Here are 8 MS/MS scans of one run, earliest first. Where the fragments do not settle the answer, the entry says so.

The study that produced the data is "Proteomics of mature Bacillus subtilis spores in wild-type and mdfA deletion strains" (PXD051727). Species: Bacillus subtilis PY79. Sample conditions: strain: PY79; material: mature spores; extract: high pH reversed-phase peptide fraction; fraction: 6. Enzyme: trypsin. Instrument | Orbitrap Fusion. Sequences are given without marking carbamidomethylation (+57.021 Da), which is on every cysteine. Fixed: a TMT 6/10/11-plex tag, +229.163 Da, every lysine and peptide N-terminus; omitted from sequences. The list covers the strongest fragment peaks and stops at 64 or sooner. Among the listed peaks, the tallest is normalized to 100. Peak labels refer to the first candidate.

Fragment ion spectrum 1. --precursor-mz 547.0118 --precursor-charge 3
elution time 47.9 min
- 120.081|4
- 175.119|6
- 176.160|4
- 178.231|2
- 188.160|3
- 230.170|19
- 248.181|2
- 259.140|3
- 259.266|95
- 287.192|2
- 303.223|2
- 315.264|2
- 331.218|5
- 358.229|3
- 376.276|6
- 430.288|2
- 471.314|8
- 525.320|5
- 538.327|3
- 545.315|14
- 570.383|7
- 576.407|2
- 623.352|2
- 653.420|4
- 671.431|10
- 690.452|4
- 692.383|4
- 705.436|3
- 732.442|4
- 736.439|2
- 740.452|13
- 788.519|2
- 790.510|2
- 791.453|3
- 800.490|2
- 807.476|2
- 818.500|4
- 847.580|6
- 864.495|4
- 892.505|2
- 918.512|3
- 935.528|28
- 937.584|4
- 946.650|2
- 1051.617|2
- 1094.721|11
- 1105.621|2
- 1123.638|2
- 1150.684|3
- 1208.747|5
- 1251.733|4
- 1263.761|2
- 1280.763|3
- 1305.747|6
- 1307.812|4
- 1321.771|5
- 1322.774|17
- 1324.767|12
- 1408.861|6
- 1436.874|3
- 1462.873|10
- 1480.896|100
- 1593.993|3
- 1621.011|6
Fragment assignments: 120.08 -> imm(F), 230.17 -> cleaved tag, 303.22 -> a(1)+, 331.22 -> b(1)+, 376.28 -> y(1)+, 430.29 -> b(2)+, 545.32 -> b(3)+, 692.38 -> b(4)+, 791.45 -> b(5)+, 847.58 -> y(3)+, 946.65 -> y(4)+, 1208.75 -> y(6)+, 1307.81 -> y(7)+
Suggested sequence: TVDFVNKK picked at isotope +1 (85%) or none of these (15%)
Residues whose order the peaks leave open: N6-K7

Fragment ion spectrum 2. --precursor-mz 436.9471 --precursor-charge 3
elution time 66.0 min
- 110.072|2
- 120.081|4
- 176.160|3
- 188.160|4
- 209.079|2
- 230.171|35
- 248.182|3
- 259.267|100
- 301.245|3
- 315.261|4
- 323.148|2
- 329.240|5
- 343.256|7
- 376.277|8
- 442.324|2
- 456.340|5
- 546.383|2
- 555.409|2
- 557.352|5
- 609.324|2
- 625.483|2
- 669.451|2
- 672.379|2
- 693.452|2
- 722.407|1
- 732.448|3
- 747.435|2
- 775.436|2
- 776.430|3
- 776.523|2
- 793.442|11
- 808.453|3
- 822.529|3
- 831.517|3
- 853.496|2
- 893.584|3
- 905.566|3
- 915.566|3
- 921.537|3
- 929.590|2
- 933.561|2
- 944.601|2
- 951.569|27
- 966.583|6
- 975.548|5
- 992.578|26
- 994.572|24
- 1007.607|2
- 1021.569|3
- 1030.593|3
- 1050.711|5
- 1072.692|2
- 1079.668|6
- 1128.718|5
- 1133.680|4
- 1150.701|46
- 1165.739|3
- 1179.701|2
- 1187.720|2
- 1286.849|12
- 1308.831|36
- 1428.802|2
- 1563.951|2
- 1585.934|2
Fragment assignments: 230.17 -> cleaved tag, 315.26 -> a(1)+, 343.26 -> b(1)+, 376.28 -> y(1)+, 456.34 -> b(2)+, 555.41 -> b(3)+, 669.45 -> b(5)+, 853.50 -> y(6)+, 905.57 -> a(7)+, 933.56 -> b(7)+, 966.58 -> y(7)+, 1308.83 -> prec+
Suggested sequence: LIVGGLEK with a sodium ion in place of a proton (+21.982 Da) (unlocalised) (40%) or none of these (60%)

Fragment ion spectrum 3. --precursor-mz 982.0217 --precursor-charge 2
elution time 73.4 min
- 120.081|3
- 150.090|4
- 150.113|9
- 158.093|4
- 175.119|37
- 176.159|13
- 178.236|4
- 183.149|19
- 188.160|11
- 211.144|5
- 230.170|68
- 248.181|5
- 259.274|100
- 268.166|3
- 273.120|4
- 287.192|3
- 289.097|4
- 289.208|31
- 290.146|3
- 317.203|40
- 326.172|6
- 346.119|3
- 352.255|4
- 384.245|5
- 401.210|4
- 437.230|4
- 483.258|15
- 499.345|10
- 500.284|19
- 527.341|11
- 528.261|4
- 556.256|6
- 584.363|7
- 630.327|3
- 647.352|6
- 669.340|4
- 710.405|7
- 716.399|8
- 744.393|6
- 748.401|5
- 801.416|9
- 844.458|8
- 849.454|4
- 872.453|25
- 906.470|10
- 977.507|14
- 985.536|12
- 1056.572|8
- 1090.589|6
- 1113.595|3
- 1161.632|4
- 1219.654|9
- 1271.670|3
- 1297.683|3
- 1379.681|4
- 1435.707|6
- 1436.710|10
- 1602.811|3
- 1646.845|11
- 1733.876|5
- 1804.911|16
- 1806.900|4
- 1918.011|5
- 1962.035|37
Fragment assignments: 120.08 -> imm(F), 158.09 -> y(1)-NH3+, 175.12 -> y(1)+, 183.15 -> int. PL-CO, 211.14 -> int. PL, 230.17 -> cleaved tag, 268.17 -> int. PLG, 273.12 -> y(2)-NH3+, 289.10 -> int. CGA, 289.21 -> a(1)+, 290.15 -> y(2)+, 317.20 -> b(1)+, 326.17 -> int. PID, 346.12 -> int. GCGA, 483.26 -> y(4)-NH3+, 499.35 -> a(3)+, 500.28 -> y(4)+, 527.34 -> b(3)+, 556.26 -> int. PLGCGA, 584.36 -> b(4)+, 630.33 -> y(5)-NH3+, 647.35 -> y(5)+, 716.40 -> a(5)+, 744.39 -> b(5)+, 748.40 -> y(6)+, 801.42 -> b(6)+, 844.46 -> a(7)+, 849.45 -> y(7)+, 872.45 -> b(7)+, 906.47 -> y(8)+, 977.51 -> y(9)+, 985.54 -> b(8)+, 1056.57 -> b(9)+, 1090.59 -> y(10)+, 1113.60 -> b(10)+, 1161.63 -> y(11)+, 1297.68 -> b(12)-H2O+, 1435.71 -> y(14)+, 1436.71 -> y(14)+ M+1, 1962.04 -> prec+
Suggested sequence: SPLGCGALAGTTFPIDR picked at isotope +1 (99%)
Residues whose order the peaks leave open: P2-L3, P14-I15

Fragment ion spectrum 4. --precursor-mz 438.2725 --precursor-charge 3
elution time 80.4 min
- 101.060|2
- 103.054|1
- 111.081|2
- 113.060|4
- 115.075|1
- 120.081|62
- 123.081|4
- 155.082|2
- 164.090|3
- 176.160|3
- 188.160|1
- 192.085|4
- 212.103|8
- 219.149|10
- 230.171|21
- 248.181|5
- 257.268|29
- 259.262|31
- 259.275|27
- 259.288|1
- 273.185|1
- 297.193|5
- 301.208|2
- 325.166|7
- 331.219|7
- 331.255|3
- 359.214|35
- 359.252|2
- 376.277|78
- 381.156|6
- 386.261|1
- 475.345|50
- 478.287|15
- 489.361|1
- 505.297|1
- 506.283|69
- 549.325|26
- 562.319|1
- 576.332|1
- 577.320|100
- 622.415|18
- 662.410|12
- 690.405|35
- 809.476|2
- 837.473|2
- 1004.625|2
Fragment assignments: 120.08 -> imm(F), 230.17 -> cleaved tag, 331.22 -> a(1)+, 359.21 -> b(1)+, 359.25 -> y(1)-NH3+, 376.28 -> y(1)+, 475.35 -> y(2)+, 478.29 -> a(2)+, 506.28 -> b(2)+, 549.33 -> a(3)+, 577.32 -> b(3)+, 622.42 -> y(3)+, 662.41 -> a(4)+, 690.41 -> b(4)+, 809.48 -> a(5)+, 837.47 -> b(5)+
Suggested sequence: EFALFVK picked at isotope +1 (99%)
Residues whose order the peaks leave open: none

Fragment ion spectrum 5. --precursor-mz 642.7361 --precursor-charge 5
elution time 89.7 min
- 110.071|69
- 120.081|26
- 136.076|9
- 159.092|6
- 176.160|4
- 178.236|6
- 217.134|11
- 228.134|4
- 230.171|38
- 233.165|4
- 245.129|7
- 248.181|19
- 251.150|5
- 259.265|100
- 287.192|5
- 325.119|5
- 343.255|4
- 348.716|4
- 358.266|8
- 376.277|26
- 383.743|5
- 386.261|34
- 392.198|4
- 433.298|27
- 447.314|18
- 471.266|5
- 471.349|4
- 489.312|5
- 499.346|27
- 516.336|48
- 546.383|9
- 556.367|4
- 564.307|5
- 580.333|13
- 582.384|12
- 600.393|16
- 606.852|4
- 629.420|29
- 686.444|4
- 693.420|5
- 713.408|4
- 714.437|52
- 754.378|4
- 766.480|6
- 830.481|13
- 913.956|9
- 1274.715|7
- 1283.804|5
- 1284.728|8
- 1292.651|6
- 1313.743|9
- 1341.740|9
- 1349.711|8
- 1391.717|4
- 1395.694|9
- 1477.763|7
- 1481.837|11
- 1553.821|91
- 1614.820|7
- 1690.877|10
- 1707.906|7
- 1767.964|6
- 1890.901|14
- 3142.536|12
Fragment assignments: 110.07 -> imm(H), 120.08 -> imm(F), 217.13 -> int. PF-CO, 228.13 -> int. QV, 230.17 -> cleaved tag, 245.13 -> int. PF, 251.15 -> int. HL, 287.19 -> b(1)+, 358.27 -> a(2)+, 376.28 -> y(1)+, 386.26 -> b(2)+, 392.20 -> int. PFF, 433.30 -> y(2)+, 471.35 -> a(3)+, 499.35 -> b(3)+, 516.34 -> y(3)-CH4SO+, 580.33 -> y(3)+, 582.38 -> b(4)-H2O+, 600.39 -> b(4)+, 629.42 -> y(4)-CH4SO+, 686.44 -> a(5)+, 693.42 -> y(4)+, 714.44 -> b(5)+, 766.48 -> y(5)-CH4SO+, 830.48 -> y(5)+, 1292.65 -> y(9)+, 1391.72 -> y(10)+, 1553.82 -> b(12)+, 1690.88 -> b(13)+, 1890.90 -> y(14)+
Suggested sequence: GVITNPFFLTPDHQVFDAEHLM[+15.9949]GK + a sodium ion in place of a proton (+21.982 Da) (site open) (90%)

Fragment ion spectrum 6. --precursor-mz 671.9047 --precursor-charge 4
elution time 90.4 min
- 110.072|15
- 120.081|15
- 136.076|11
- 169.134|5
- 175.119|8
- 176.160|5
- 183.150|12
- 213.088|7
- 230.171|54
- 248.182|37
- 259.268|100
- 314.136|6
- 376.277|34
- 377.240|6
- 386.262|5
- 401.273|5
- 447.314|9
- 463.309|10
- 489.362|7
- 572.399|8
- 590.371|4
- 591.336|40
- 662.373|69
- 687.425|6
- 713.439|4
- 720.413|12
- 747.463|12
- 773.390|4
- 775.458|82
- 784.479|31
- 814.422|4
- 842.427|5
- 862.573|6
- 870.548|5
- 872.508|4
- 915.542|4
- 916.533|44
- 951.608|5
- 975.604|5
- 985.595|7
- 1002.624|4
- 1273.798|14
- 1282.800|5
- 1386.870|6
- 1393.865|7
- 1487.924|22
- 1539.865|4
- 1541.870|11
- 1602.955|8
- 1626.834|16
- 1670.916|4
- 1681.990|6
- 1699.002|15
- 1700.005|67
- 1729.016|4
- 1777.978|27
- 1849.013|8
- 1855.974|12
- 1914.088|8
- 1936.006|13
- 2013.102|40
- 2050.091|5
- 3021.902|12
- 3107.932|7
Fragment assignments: 120.08 -> imm(F), 213.09 -> int. PD, 230.17 -> cleaved tag, 314.14 -> int. PDT, 376.28 -> y(1)+, 377.24 -> b(1)+, 463.31 -> y(2)+, 572.40 -> int. TLK, 591.34 -> b(3)+, 662.37 -> b(4)+, 687.43 -> int. DTLK, 720.41 -> y(4)+, 747.46 -> a(5)+, 775.46 -> b(5)+, 784.48 -> int. PDTLK, 872.51 -> b(6)+, 916.53 -> y(6)+, 985.60 -> b(7)+, 1273.80 -> y(7)+, 1386.87 -> y(8)+, 1487.92 -> y(9)+, 1602.96 -> y(10)+, 1681.99 -> y(11)-H2O+, 1700.01 -> y(11)+
Suggested sequence: FVDALPIPDTLKPVQ[+0.9840]QSK (50%) or FVDALPIPDTLKPVQQ[+0.9840]SK (50%)
Too few site-determining ions to place the modification firmly.

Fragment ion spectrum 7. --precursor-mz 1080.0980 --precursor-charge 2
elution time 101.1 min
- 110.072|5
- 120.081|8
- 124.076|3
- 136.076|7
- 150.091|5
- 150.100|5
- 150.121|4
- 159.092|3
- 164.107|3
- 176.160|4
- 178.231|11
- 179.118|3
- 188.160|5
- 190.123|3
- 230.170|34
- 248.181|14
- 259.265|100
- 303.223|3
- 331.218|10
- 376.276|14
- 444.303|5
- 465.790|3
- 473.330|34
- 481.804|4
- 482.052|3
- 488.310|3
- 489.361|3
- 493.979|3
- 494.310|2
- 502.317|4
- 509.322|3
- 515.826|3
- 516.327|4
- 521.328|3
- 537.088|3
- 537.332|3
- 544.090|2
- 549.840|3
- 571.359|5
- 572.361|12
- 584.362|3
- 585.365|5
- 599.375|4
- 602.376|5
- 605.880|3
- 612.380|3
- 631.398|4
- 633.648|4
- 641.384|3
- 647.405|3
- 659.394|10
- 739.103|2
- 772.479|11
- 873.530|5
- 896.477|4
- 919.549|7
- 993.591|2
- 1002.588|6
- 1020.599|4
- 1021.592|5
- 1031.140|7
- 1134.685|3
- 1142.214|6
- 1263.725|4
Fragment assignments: 120.08 -> imm(F), 136.08 -> imm(Y), 230.17 -> cleaved tag, 303.22 -> a(1)+, 331.22 -> b(1)+, 376.28 -> y(1)+, 444.30 -> b(2)+, 473.33 -> y(2)+, 572.36 -> b(3)+, 584.36 -> y(3)-H2O+, 585.37 -> y(3)-H2O+ M+1, 602.38 -> y(3)+, 631.40 -> a(4)+, 641.38 -> b(4)-H2O+, 659.39 -> b(4)+, 772.48 -> b(5)+, 896.48 -> y(5)+, 919.55 -> b(6)+, 1002.59 -> b(7)-H2O+, 1020.60 -> b(7)+
Suggested sequence: TLQSLFTIEYMEPK picked at isotope +1 (99%)
Residues whose order the peaks leave open: I8-E9, Y10-M11

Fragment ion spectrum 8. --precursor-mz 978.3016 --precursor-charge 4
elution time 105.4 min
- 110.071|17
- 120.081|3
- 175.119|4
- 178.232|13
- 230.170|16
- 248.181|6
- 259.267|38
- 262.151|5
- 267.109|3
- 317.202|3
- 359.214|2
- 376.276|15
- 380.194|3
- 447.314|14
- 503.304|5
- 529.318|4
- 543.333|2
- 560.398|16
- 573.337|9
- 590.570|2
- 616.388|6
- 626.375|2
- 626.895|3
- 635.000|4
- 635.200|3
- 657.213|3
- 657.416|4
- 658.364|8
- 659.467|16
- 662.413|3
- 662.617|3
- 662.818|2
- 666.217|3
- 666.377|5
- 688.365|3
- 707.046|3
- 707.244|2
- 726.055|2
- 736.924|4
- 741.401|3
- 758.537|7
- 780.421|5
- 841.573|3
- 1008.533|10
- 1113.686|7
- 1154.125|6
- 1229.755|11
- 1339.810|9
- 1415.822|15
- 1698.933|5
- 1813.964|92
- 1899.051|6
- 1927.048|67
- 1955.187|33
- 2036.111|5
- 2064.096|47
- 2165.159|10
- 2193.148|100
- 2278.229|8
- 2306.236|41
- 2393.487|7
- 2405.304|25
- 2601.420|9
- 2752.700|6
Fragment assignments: 110.07 -> imm(H), 230.17 -> cleaved tag, 267.11 -> int. HE, 359.21 -> b(1)+, 376.28 -> y(1)+, 380.19 -> int. LHE, 447.31 -> y(2)+, 543.33 -> b(3)+, 560.40 -> y(3)+, 657.42 -> int. LKGE, 658.36 -> b(4)+, 659.47 -> y(4)+, 736.92 -> b(10)++, 741.40 -> b(5)-H2O+, 758.54 -> y(5)+, 841.57 -> y(6)-CH4SO+, 1113.69 -> y(9)-CH4SO+, 1229.76 -> b(7)+, 1415.82 -> b(9)+, 1698.93 -> b(12)+, 1813.96 -> b(13)+, 1899.05 -> a(14)+, 1927.05 -> b(14)+, 2036.11 -> a(15)+, 2064.10 -> b(15)+, 2165.16 -> a(16)+, 2193.15 -> b(16)+, 2278.23 -> a(17)+, 2306.24 -> b(17)+, 2405.30 -> b(18)+, 2601.42 -> b(20)-H2O+
Suggested sequence: EAIDTLKGEGPEDLHELVLTLGSQM[+15.9949]VVLAK picked at isotope +1 (95%)
Residues whose order the peaks leave open: A2-I3, T5-K7, G8-E9, P11-E12, L19-M25